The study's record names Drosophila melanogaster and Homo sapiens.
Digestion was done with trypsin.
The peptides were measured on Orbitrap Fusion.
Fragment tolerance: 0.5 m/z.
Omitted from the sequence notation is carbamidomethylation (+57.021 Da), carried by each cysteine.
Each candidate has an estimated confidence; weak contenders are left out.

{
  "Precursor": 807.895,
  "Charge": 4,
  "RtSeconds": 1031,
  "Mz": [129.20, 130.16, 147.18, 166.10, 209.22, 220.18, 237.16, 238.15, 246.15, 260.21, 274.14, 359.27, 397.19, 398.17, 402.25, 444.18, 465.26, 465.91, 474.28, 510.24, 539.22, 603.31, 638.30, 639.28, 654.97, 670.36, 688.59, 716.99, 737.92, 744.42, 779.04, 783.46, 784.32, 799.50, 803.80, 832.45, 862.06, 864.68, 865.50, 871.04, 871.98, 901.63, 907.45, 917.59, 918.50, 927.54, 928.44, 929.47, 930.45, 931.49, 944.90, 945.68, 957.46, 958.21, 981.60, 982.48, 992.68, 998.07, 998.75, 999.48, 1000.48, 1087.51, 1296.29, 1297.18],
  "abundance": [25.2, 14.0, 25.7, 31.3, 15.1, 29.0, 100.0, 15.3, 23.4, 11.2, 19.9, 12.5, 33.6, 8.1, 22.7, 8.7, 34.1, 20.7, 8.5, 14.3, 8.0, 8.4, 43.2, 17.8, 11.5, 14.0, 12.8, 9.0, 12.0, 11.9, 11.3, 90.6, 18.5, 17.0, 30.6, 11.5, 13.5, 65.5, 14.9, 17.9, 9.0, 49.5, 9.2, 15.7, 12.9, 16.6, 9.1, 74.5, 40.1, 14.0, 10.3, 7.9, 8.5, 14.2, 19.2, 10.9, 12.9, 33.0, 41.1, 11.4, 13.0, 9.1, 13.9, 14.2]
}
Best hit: VHCIQPCADSVKDETISSNSAPTKEDVLK
How sure: 99%
Modifications: only the fixed ones | Monoisotopic mass: 3227.5438 Da | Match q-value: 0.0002 | Protein's organism: Drosophila melanogaster | Order not shown by the fragments: V1-H2, P6-C7, A8-D9, S10-V11, D13-T15, S17-N19, T23-K24
Peaks accounted for: y1-H2O (129.20), y1 (147.18), a2 (209.22), b2 (237.16), y2 (260.21), y3 (359.27), b3 (397.19), b3 M+1 (398.17), y8^2+ (465.26), y4 (474.28), b4 (510.24), y5 (603.31), b5 (638.30), b5 M+1 (639.28), y18^3+ (654.97), y13^2+ (688.59), y20^3+ (716.99), y22^3+ (779.04), p-H2O^4+ (803.80), y7 (832.45), b15-H2O^2+ (862.06), y24^3+ (864.68), b15^2+ (871.04), y25^3+ (907.45), y17^2+ (917.59), b16^2+ (927.54), y8 (929.47), y8 M+1 (930.45), y26^3+ (944.90), y18^2+ (981.60), y27^3+ (998.07), y9 (1000.48), y10 (1087.51), y24^2+ (1296.29)